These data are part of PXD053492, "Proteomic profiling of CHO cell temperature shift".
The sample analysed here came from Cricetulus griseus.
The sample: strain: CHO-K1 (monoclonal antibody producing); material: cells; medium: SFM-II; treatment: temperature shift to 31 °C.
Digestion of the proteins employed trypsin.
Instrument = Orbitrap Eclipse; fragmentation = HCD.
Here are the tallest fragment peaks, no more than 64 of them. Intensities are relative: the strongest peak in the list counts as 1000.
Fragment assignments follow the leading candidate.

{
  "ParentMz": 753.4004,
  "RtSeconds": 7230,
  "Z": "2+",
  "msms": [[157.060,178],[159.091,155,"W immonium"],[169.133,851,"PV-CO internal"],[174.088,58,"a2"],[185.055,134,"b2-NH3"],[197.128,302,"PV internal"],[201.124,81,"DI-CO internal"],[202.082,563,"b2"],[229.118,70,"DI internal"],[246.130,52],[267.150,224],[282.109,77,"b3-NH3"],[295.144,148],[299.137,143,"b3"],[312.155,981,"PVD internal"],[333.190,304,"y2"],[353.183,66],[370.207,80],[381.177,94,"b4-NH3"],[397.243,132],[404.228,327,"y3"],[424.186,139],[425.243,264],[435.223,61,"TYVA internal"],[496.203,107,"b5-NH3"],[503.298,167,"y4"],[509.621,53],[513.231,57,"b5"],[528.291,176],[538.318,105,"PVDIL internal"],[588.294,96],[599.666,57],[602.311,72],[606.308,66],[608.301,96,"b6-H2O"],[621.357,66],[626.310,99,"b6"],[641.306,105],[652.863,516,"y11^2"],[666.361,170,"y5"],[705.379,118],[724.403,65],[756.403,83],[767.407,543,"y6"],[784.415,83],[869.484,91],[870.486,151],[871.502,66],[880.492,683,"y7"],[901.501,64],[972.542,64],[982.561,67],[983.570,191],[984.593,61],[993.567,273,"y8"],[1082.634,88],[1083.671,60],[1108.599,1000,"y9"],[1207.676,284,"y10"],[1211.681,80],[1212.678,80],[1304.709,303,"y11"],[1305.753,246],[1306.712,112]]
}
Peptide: SNPVDILTYVAWK
Assignment confidence: 0.99
Close rivals: -
Molecular formula: C71H108N16O20
Theoretical neutral mass: 1504.7926 Da
Share of listed intensity explained: 70%
Bond coverage: 10 of 12
Measured neutral mass: 1504.786 Da